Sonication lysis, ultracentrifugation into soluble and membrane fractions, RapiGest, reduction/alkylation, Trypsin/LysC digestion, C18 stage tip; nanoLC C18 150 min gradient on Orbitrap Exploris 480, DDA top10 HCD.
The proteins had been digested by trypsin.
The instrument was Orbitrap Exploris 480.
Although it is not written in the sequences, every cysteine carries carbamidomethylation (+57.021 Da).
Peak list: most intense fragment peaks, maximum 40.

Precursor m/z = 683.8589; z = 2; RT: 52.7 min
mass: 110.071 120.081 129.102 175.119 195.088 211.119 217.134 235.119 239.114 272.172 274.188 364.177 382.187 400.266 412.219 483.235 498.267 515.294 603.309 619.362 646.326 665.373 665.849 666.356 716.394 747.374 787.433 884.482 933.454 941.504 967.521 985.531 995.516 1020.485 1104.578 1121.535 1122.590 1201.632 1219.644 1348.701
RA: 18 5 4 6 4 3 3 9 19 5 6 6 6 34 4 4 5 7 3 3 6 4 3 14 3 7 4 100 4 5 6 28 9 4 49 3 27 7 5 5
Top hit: FPHTPALAEEVR, 0.99
Chemical formula: C62H95N17O18
Precursor error: -0.6 ppm
Intensity explained: 71%
Cleavages seen: 9 of 11
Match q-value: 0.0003
Residues the ladder does not order: A8-E10
Peak identities: 110.071: immonium H | 120.081: immonium F | 175.119: y1 | 211.119: internal HT-CO | 217.134: a2 | 235.119: internal PH | 239.114: internal HT | 274.188: y2 | 364.177: b3-H2O | 382.187: b3 | 483.235: b4 | 603.309: y5 | 716.394: y6 | 787.433: y7 | 884.482: y8 | 967.521: y9-H2O | 985.531: y9 | 1104.578: y10-H2O | 1122.590: y10 | 1201.632: y11-H2O | 1219.644: y11
Probably co-isolated: VFTSWTGGGAAASR, charge 2, m/z 684.34; its peaks: 646.326: y8 | 747.374: y9 | 933.454: y10 | 1020.485: y11 | 1121.535: y12